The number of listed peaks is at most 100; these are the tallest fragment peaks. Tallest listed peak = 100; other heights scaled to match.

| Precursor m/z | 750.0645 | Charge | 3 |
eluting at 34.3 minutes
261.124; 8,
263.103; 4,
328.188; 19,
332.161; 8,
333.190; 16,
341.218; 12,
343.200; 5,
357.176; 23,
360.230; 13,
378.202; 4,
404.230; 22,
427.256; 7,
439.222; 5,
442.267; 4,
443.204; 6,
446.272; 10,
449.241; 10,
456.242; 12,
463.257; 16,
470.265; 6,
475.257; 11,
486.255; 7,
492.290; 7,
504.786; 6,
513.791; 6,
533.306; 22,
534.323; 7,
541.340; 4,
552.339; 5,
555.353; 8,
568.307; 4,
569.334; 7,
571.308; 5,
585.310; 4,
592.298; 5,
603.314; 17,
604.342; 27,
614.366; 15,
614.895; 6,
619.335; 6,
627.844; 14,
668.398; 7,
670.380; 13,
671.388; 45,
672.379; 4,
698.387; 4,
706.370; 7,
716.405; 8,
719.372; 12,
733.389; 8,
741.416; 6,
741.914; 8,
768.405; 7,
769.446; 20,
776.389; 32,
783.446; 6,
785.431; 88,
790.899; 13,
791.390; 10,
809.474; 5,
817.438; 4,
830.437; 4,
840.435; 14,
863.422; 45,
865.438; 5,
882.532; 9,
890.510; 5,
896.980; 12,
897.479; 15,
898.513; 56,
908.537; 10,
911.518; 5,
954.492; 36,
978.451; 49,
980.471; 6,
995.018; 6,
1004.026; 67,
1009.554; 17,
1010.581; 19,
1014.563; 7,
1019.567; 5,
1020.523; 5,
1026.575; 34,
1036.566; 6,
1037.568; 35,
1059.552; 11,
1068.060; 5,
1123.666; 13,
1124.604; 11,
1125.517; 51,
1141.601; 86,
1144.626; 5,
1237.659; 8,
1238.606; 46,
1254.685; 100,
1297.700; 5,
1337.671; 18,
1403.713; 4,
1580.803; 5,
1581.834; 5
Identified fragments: y3 = 333.190, y4 = 446.272, y5 = 533.306, y6 = 604.342, y7 = 719.372, y8 = 776.389, y9 = 863.422, y10 = 978.451, y11 = 1125.517, y12 = 1238.606, y13 = 1337.671, y14++ = 733.389, y15 = 1580.803, y15++ = 790.899, y16++ = 840.435, y17++ = 896.980, y18++ = 954.492, y19++ = 1004.026, y20++ = 1068.060, b3 = 341.218, b4 = 456.242, b5 = 569.334, b6 = 668.398, b8 = 911.518, b9 = 1010.581, b10 = 1123.666, y19-H2O++ = 995.018, y20-NH3++ = 1059.552, b4-NH3 = 439.222, internal-VDL = 328.188, internal-VDK = 343.200, internal-VDLV = 427.256, internal-VDKV = 442.267, y17++ 13C = 897.479
Putative IDs:
  IQVDLVDKVLFDSGDASISAR [99%]
Modified residues: none; Precursor error: -1.3 ppm; Cleavages seen: 18 of 20; Protein: Chemotaxis MotB protein (MXAN_7037, Q1CWS3); Position in protein: 142-162; Species: Myxococcus xanthus; Observed mass: 2247.172 Da
Probable second peptide in the scan: FVLDQINGPLWAK, charge 2, m/z 750.92; its peaks: b3 = 360.230, y3 = 404.230, b4 = 475.257, b5 = 603.314, y5 = 614.366, y6 = 671.388, y7 = 785.431, b7 = 830.437, y8 = 898.513, y9 = 1026.575, y10 = 1141.601, y11 = 1254.685

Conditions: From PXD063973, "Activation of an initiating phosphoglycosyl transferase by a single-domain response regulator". Origin (species): Myxococcus xanthus DK 1622. Experimental condition: strain: DK1622 background; material: cells. The proteins underwent trypsin digestion. Mass spectrometer Orbitrap Exploris 480, fragmentation HCD.